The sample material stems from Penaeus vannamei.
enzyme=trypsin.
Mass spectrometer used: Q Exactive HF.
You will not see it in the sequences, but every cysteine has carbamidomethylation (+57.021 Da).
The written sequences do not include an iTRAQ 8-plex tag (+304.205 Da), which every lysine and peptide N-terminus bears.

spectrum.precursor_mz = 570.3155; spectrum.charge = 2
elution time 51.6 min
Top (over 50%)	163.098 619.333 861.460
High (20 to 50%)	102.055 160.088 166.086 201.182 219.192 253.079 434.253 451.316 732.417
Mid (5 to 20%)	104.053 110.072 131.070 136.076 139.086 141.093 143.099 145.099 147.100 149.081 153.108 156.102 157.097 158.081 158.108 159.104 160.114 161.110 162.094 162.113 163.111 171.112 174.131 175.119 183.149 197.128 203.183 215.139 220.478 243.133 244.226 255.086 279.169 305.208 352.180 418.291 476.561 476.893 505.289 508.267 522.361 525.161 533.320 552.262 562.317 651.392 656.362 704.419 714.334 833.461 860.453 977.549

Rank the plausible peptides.
EAGGIELF
Estimated confidence: 99%

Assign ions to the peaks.
166.086 y(1)
279.169 y(2)
434.253 b(1)
505.289 b(2)
562.317 b(3)
619.333 b(4)
732.417 b(5)
861.460 b(6)
704.419 a(5)
833.461 a(6)
102.055 imm E

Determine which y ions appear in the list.
y1 and y2.

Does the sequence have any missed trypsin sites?
No.

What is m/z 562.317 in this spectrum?
The peak at m/z 562.317 belongs to b(3), i.e. the first 3 residues (EAG), charge 1+.

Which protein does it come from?
Glucosamine-6-phosphate isomerase (C7M84_002318, A0A423TR93), residues 57 to 64.